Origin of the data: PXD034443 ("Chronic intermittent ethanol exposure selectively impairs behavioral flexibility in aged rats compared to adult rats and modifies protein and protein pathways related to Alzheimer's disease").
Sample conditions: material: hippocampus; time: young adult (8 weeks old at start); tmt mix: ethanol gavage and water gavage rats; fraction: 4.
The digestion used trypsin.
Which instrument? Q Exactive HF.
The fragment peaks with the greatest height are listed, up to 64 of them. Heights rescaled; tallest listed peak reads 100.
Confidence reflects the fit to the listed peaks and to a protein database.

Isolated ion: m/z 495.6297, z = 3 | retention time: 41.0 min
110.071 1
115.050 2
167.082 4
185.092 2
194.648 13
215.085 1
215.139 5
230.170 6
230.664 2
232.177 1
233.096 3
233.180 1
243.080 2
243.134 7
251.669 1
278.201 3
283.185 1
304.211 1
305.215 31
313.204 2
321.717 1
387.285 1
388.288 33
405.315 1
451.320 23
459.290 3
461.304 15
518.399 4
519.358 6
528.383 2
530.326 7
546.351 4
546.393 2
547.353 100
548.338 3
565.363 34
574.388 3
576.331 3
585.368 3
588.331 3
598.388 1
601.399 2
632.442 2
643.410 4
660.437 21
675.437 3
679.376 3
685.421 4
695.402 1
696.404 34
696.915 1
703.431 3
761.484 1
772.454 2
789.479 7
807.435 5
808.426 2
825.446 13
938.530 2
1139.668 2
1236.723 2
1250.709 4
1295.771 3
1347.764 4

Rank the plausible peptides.
NK(tmtpro)LEMNK(tmtpro)
Estimated probability: 0.99

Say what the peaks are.
547.353 (b2), 565.363 (y2), 696.404 (y3), 305.215 (intact tag), 451.320 (y1), 660.437 (b3), 825.446 (y4), 243.134 (int LE), 789.479 (b4), 530.326 (b2-NH3), 519.358 (a2), 807.435 (y4-H2O), 215.139 (int LE-CO), 518.399 (int K(tmtpro)L-CO), 643.410 (b3-NH3), 679.376 (y3-NH3), 548.338 (y2-NH3), 675.437 (int K(tmtpro)LE), 632.442 (a3), 546.393 (int K(tmtpro)L), 808.426 (y4-NH3), 938.530 (y5), 772.454 (b4-NH3), 761.484 (a4), 321.717 (b3-H2O²⁺), 283.185 (y2²⁺)

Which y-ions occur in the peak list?
y1, y2, y3, y4 and y5.

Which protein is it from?
Gamma-aminobutyric acid receptor subunit beta-1 (Gabrb1, P15431), residues 352 to 358.

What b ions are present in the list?
b2, b3 and b4.